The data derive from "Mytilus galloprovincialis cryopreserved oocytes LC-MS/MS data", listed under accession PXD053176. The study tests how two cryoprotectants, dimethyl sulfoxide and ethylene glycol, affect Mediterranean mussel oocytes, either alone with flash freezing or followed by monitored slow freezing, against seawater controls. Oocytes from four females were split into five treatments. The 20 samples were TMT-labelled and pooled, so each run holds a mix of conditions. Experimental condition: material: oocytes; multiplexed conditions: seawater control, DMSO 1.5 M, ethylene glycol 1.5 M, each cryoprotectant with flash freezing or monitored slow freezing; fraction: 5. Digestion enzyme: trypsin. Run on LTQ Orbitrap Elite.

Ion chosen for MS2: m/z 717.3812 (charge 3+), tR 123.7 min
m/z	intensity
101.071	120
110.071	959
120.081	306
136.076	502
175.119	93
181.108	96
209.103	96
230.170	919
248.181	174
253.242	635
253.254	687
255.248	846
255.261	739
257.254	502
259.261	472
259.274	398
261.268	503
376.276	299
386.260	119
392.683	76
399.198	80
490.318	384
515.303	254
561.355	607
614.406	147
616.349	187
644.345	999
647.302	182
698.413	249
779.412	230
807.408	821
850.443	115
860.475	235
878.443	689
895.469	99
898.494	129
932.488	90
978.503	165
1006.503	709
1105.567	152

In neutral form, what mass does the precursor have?
A neutral mass of 2149.122 Da follows from (m/z − 1.00728) × 3.

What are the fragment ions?
y1+ +K[TMT6plex] = 376.276; y2+ +N = 490.318; y3+ +A = 561.355; y4+ +H = 698.413; y6+ +AE = 898.494; b2+ +[TMT6plex]-GV = 386.260; b3+ +E = 515.303; b4+ +E = 644.345; b5+ +Y = 807.408; b6+ +A = 878.443; b7+ +Q = 1006.503; b8+ +V = 1105.567; a4+ = 616.349; a5+ = 779.412; a7+ = 978.503; HA-CO internal = 181.108; HA internal = 209.103; Imm-Q = 101.071; Imm-H = 110.071; Imm-F = 120.081; Imm-Y = 136.076; tag ion = 230.170

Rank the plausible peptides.
[TMT6plex]-GVEEYAQVFAEHANK[TMT6plex]
Certainty: very strong

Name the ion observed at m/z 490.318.
Peak m/z 490.318 -> y2+: the last 2 residues (NK), charge 1+.

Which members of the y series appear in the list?
y1, y2, y3, y4 and y6.

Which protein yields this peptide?
Catenin alpha-like (AM593_09230, A0A3L5TRQ9), residues 187 to 201; number of other genes with the same peptide: 1.